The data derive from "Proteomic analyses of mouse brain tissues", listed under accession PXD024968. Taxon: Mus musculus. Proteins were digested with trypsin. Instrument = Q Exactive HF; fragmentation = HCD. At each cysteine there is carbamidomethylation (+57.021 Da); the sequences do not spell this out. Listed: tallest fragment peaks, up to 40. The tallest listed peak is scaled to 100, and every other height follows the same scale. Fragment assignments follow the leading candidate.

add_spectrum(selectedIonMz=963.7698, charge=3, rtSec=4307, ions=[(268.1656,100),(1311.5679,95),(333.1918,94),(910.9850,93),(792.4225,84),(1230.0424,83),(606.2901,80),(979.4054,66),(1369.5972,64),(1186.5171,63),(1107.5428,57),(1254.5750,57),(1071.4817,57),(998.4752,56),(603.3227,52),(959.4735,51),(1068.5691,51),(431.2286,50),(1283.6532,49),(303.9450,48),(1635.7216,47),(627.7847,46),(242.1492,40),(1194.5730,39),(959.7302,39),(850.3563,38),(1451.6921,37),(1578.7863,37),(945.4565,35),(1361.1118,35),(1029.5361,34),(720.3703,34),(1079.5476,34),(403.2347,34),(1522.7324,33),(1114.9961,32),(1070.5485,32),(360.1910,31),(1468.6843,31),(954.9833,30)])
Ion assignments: nothing assigned
Top hit: unknown
Precursor neutral mass: 2888.288 Da